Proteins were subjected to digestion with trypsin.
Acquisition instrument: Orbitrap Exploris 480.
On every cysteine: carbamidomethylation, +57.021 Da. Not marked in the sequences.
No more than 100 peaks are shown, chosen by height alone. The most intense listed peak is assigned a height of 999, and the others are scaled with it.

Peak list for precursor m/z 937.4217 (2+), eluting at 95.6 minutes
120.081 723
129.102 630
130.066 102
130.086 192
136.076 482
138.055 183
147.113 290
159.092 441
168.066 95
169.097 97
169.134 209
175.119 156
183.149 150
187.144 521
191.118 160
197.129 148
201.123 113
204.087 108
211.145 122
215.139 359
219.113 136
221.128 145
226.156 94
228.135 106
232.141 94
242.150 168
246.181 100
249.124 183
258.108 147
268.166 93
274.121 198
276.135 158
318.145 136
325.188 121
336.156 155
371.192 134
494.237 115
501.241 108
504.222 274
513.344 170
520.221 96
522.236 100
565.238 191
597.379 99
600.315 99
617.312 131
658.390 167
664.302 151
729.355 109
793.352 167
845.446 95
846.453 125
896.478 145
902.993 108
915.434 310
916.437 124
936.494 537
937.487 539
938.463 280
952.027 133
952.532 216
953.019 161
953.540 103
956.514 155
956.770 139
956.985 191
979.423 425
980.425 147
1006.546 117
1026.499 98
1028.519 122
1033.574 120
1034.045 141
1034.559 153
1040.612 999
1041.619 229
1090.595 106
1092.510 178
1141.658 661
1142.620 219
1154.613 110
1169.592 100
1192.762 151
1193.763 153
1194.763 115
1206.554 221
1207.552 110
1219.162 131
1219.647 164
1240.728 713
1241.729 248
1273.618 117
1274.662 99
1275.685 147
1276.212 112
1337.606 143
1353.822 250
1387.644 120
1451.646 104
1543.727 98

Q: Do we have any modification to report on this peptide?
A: Yes. The peptide carries the following: oxidation on M13.

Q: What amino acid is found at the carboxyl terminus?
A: Arginine (R).

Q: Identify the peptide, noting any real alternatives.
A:
1. AFGFNMNIWEVGM[Oxidation]EGR (0.99)

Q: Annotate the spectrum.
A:
* 120.081 = imm F
* 159.092 = imm W
* 175.119 = y1
* 191.118 = a2
* 219.113 = b2
* 232.141 = y2
* 276.135 = b3
* 501.241 = y5-CH4SO
* 520.221 = b5-NH3
* 565.238 = y5
* 664.302 = y6
* 729.355 = y7-CH4SO
* 793.352 = y7
* 915.434 = y8-CH4SO
* 916.437 = y8-CH4SO 13C
* 979.423 = y8
* 980.425 = y8 13C
* 1028.519 = y9-CH4SO
* 1092.510 = y9
* 1206.554 = y10
* 1207.552 = y10 13C
* 1337.606 = y11
* 1387.644 = y12-CH4SO
* 1451.646 = y12
Likely interfering peptide: TFSWIVTPTALGQVNLK, charge 2, m/z 938.02; its peaks: y1 147.113, b2 249.124, b3 336.156, b4 522.236, y6 658.390, y10 1040.612, y11 1141.658, y12 1240.728